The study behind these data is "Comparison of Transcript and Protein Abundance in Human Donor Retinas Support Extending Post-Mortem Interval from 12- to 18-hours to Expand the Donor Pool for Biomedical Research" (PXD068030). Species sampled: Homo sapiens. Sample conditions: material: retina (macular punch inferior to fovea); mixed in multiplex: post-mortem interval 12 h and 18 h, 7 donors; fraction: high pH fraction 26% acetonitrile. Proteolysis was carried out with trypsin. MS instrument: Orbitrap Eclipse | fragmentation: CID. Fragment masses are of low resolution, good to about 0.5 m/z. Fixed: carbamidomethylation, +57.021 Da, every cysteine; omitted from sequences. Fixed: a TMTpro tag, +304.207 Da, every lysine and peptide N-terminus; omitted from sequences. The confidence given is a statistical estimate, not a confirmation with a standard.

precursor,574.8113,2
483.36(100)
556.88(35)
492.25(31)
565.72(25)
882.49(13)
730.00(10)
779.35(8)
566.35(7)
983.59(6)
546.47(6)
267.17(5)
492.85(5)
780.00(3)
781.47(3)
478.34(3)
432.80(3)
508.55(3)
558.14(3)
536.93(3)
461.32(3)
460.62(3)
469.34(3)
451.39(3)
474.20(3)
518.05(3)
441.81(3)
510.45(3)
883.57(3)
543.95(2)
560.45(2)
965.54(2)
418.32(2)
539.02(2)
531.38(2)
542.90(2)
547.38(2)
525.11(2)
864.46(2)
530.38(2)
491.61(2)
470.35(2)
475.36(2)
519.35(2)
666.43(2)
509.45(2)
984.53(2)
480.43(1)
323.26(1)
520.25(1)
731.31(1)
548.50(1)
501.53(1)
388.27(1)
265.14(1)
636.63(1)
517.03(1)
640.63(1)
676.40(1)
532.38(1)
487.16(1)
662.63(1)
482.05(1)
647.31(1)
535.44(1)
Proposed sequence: LTFDTTF - high
Mods: only the fixed ones | Elemental formula: C48[13C]7H82N8[15N]2O16 | Calculated mass: 1147.6086 Da | Precursor error: -0.5 ppm | Backbone bonds with an ion: 5 of 6 | Species: Homo sapiens | Precursor neutral mass: 1147.608 Da | Residues whose order the peaks leave open: T2-F3
Interpreted peaks:
y2	267.17
b1	418.32
y4	483.36
parent-H2O^2	565.72
b4	781.47
b5	882.49
b5 M+1	883.57
b6-H2O	965.54
b6	983.59
b6 M+1	984.53